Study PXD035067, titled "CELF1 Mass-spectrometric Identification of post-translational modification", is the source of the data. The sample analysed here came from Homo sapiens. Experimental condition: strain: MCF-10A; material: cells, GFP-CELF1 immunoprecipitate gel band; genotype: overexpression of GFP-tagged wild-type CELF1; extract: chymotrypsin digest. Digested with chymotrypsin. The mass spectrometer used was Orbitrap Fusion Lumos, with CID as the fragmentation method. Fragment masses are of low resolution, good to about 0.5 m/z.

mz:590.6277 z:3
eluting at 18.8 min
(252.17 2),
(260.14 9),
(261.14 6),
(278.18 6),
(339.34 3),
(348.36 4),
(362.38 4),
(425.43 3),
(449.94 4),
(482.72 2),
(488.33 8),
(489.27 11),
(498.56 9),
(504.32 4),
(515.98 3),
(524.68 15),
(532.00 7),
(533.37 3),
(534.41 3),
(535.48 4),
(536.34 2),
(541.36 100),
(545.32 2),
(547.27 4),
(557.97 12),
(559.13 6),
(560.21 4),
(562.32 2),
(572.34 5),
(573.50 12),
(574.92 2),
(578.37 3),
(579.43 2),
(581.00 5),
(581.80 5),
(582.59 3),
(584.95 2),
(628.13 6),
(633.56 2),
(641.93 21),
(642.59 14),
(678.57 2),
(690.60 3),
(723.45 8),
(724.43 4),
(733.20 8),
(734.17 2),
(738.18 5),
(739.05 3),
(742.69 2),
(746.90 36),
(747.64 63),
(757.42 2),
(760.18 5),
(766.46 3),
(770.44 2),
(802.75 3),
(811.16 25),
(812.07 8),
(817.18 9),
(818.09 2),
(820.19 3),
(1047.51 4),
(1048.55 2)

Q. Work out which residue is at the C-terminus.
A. That is methionine (M).

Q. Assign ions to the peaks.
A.
ion	m/z
y2 +QM	278.18
y4 +PI	488.33
y9	1047.51
y9²⁺	524.68
y10²⁺ +L	581.00
y13²⁺ +MKV	760.18
y14²⁺ +N	817.18
b2 +HN	252.17
b6	723.45
b10²⁺	573.50
b11²⁺ +H	641.93
b12²⁺ +P	690.60
b13²⁺ +I	746.90
b13³⁺	498.56
b14²⁺ +Q	811.16
b14³⁺	541.36
y2-H2O	260.14
b6 iso1	724.43
y9 iso1	1048.55

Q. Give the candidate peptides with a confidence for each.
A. HNMKVLPGMHHPIQM (confidence 0.99)

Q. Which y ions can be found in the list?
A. y2, y4, y9, y10, y13 and y14.

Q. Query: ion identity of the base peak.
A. The peak at m/z 541.36 is assigned to b14³⁺, which represents the first 14 residues (HNMKVLPGMHHPIQ), charge 3+.

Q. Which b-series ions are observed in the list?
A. b2, b6, b10, b11, b12, b13 and b14.

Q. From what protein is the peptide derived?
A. CUGBP Elav-like family member 1 (CELF1, Q92879), residues 80 to 94.